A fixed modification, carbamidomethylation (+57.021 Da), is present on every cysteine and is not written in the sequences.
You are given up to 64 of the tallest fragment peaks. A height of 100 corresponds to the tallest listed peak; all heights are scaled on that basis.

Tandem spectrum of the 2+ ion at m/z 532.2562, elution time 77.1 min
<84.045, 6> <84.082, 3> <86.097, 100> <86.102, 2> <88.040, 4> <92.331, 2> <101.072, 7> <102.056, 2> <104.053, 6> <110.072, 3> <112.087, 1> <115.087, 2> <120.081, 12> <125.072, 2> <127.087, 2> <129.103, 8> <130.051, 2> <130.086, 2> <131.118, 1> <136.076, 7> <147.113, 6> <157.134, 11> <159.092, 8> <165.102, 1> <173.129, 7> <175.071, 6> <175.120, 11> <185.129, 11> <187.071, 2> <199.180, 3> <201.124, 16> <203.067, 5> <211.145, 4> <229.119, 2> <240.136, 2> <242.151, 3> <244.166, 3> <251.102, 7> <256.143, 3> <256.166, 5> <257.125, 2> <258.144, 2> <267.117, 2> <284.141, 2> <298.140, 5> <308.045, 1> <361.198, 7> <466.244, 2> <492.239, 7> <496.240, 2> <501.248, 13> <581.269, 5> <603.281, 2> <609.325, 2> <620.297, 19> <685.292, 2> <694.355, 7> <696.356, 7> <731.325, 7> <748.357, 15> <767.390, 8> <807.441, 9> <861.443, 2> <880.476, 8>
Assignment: DSLQQMWR (confidence 99%)
Formula: C45H70N14O14S | Precursor mass error: +5.8 ppm | Intensity explained: 61% | Backbone bonds with an ion: 6 of 7 | Species: Mus musculus
Fragment assignments:
imm(L/I) 86.097
y4 620.297
SL internal 201.124
y5 748.357
LQQM internal 501.248
y1 175.120
imm(W) 159.092
y3 492.239
imm(Q) 101.072
y2 361.198
y5-NH3 731.325
SL-CO internal 173.129
imm(M) 104.053
a2 175.071
imm(Q-NH3) 84.045
b3-H2O 298.140
b2 203.067
a1 88.040
LQ internal 242.151
y6 861.443
QQ internal 257.125
b6-H2O 685.292
imm(R-NH3) 112.087
Another precursor seems to contribute: LALASLGYEK [z=2] - y1 147.113, b2 185.129, y4 496.240, y5 609.325, y6 696.356, y7 767.390, y8 880.476

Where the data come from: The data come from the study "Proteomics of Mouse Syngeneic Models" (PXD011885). The sample analysed here came from Mus musculus. Ten commonly used mouse syngeneic tumor models were characterised by proteomics, alongside genomics and transcriptomics, to compare them with human tumors for immuno-oncology model selection. Cells grown in vitro and tumors grown in immunocompetent strain-matched mice were split into membrane-enriched and soluble fractions. These runs are membrane fractions, one per model. The sample: strain: RENCA; tumor type: renal cancer; extract: membrane-enriched fraction. For digestion, trypsin was used. Instrument = Q Exactive; fragmentation = HCD.